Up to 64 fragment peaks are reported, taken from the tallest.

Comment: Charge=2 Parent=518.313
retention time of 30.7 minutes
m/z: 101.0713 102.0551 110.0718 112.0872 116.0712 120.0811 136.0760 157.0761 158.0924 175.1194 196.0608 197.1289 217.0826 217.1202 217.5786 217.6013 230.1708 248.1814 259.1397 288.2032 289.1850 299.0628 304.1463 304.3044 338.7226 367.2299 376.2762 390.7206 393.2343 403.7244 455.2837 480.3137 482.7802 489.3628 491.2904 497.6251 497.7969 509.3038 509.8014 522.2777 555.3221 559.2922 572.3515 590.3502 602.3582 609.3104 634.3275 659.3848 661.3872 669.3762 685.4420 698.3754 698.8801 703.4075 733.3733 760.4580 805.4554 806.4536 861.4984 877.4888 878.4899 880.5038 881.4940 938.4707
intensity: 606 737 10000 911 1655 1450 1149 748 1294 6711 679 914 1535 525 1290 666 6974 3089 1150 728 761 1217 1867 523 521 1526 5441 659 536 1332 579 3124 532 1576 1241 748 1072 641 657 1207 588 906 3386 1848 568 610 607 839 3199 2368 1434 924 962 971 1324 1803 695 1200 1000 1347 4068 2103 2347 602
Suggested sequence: (tmt)-FNVAVTR, probability 99%
Modified residues: a TMT 6/10/11-plex tag on the N-terminus | Elemental formula: C44[13C]4H79N12[15N]O12 | Matched intensity: 27% | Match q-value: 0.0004 | Source protein: RNA helicase (Mov10, A6K3P8) | Position in protein: 906-912 | Neutral mass: 1034.611 Da | Stretches of unproven order: N2-V3
Marked peaks: imm. R-17 at 112.0872, imm. F at 120.0811, y1-17 at 158.0924, y1 at 175.1194, cleaved tag at 230.1708, y2-17 at 259.1397, precursor-18^2 at 509.3038, precursor-17^2 at 509.8014, b3 at 590.3502, y6 at 659.3848, b4 at 661.3872, b5 at 760.4580, b6 at 861.4984

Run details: Source species: Rattus norvegicus. Recorded for this sample: material: adenohypophysis; multiplexed conditions: negative control and GnRH (gonadorelin) treated. The digestion used trypsin. Acquisition: HCD on Q Exactive HF.